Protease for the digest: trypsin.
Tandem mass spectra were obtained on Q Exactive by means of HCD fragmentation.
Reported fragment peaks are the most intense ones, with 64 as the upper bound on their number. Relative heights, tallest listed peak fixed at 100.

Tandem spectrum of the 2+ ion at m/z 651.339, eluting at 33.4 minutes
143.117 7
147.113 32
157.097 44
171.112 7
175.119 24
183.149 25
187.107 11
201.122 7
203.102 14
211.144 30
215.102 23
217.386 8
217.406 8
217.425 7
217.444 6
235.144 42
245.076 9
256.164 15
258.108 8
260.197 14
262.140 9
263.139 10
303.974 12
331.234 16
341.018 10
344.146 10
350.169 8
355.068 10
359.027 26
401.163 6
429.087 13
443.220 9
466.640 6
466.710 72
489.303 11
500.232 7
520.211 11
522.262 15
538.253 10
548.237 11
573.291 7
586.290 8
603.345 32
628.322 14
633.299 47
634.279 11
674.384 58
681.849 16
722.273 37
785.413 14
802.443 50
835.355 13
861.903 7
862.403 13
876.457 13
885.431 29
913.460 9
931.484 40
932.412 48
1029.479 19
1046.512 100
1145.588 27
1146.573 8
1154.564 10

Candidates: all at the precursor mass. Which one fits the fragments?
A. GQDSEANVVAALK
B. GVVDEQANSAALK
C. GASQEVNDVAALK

Choice B (GVVDEQANSAALK).

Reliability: almost certain, 99%
Matched peaks: 147.113 -> y1 +K; 260.197 -> y2 +L; 331.234 -> y3 +A; 489.303 -> y5 +SA; 603.345 -> y6 +N; 674.384 -> y7 +A; 802.443 -> y8 +Q; 931.484 -> y9 +E; 1046.512 -> y10 +D; 1145.588 -> y11 +V; 573.291 -> y11++; 157.097 -> b2 +GV; 256.164 -> b3 +V; 500.232 -> b5 +DE; 785.413 -> y8-NH3; 1029.479 -> y10-NH3; 344.146 -> int VDE